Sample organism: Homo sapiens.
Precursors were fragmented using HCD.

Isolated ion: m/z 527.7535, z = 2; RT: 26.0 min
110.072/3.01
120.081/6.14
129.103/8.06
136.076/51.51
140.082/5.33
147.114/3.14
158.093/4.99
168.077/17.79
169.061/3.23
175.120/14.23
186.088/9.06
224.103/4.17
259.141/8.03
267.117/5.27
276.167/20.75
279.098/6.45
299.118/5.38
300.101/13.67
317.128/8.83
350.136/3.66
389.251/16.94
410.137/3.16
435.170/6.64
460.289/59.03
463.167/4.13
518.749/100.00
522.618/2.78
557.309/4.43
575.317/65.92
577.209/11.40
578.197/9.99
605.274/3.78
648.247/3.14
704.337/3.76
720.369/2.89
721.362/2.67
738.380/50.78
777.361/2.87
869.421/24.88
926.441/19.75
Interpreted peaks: 136.076: imm(Y) | 158.093: a2+ | 168.077: b2-H2O+ | 169.061: b2-NH3+ | 175.120: y1+ | 186.088: b2+ | 259.141: y2-NH3+ | 276.167: y2+ | 279.098: internal YN(deam) | 299.118: b3-H2O+ | 300.101: b3-NH3+ | 317.128: b3+ | 350.136: internal YN(deam)A | 389.251: y3+ | 410.137: internal MYN(deam) | 460.289: y4+ | 463.167: b4-NH3+ | 518.749: parent-H2O++ | 557.309: y5-H2O+ | 575.317: y5+ | 577.209: b5-H2O+ | 578.197: b5-NH3+ | 648.247: b6-H2O+ | 720.369: y6-H2O+ | 738.380: y6+ | 869.421: y7+ | 926.441: y8+
Peptide: QGMYN(deam)AITR, high
Modifications: deamidation on N5; Elemental formula: C44H71N13O15S; Intensity explained: 90%; Backbone bonds with an ion: 8 of 8; Protein match: Aldo-keto reductase family 7 member A3 (AKR7A3, O95154); Organism: Homo sapiens; Neutral mass: 1053.492 Da